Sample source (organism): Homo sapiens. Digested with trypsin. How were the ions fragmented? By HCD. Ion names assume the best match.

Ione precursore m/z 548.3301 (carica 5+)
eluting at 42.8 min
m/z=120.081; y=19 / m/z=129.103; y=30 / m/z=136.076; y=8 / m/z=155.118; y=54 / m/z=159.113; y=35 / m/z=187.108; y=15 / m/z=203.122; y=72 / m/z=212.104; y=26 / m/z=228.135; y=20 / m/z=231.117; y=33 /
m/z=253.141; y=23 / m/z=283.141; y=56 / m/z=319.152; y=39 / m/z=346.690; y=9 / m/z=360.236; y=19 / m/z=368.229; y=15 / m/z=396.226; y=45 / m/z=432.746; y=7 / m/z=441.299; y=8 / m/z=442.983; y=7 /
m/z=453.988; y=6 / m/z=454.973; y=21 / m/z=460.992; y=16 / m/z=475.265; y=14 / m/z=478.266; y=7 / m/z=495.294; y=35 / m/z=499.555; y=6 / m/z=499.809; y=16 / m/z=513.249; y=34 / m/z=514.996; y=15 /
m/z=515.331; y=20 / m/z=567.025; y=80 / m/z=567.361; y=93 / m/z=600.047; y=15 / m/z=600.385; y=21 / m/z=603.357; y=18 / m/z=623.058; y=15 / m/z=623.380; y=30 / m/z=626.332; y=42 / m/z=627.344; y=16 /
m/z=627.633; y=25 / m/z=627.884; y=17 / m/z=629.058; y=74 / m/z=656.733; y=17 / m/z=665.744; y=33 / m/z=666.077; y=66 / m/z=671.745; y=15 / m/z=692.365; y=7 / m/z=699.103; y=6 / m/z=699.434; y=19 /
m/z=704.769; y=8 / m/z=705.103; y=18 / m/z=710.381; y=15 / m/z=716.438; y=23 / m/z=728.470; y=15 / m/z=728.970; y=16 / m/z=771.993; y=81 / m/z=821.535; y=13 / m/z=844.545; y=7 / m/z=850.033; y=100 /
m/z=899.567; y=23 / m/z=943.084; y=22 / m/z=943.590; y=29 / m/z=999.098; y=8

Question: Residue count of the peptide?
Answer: Residues: 26.

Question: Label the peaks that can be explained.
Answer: 360.236 = y3; 475.265 = y4; 603.357 = y5; 716.438 = y6; 844.545 = y7; 728.470 = y13 2+; 771.993 = y14 2+; 514.996 = y14 3+; 850.033 = y16 2+; 567.025 = y16 3+; 899.567 = y17 2+; 600.047 = y17 3+; 943.084 = y18 2+; 629.058 = y18 3+; 671.745 = y19 3+; 704.769 = y20 3+; 231.117 = b2; 513.249 = b5; 626.332 = b6; 129.103 = y1-H2O; 203.122 = a2; 159.113 = int SV-CO; 187.108 = int SV; 212.104 = int PN; 228.135 = int VQ; 283.141 = int PNA; 396.226 = int PNAI; 495.294 = int PNAIV; 515.331 = y14 3+ isotope; 567.361 = y16 3+ isotope; 600.385 = y17 3+ isotope; 705.103 = y20 3+ isotope; 728.970 = y13 2+ isotope; 943.590 = y18 2+ isotope

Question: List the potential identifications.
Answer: VMPNAIVQSVGVSSGKLLIKLKDGRK
ID confidence: secure

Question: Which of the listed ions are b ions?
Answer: b2, b5 and b6.

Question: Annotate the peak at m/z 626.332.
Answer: m/z 626.332 = b6; the first 6 residues (VMPNAI), charge 1+.

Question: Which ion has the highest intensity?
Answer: You are looking at y16 2+ at m/z 850.033, which corresponds to the last 16 residues (GVSSGKLLIKLKDGRK), charge 2+.

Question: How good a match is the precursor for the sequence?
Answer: Calc. m/z 548.3282, error +3.4 ppm.